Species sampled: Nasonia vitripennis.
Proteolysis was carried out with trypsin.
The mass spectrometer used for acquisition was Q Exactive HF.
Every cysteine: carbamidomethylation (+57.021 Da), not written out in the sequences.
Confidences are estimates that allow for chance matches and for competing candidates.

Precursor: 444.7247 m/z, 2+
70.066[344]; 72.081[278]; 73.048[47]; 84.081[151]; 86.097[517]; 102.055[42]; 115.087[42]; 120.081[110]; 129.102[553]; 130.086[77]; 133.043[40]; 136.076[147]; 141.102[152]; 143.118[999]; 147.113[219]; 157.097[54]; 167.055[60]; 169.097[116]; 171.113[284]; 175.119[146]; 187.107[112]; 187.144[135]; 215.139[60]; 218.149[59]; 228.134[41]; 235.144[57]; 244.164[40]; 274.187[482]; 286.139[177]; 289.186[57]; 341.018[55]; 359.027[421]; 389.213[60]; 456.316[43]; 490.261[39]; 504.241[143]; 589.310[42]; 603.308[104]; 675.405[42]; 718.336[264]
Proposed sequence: GLDVDDVR
Confidence: 0.99
Competing matches: n/a
Modifications: none
Calculated mass: 887.4349 Da
Precursor mass error: -0.0 ppm
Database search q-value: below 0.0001
Source protein: RNA helicase (100119520, A0A7M7QJ42)
Location: 462-469
Organism: Nasonia vitripennis
Neutral mass: 887.435 Da
Residues the ladder does not order: G1-L2
Annotation: 143.12 = a2 | 86.10 = imm(L/I) | 274.19 = y2 | 171.11 = b2 | 72.08 = imm(V) | 718.34 = y6 | 286.14 = b3 | 175.12 = y1 | 504.24 = y4 | 603.31 = y5 | 389.21 = y3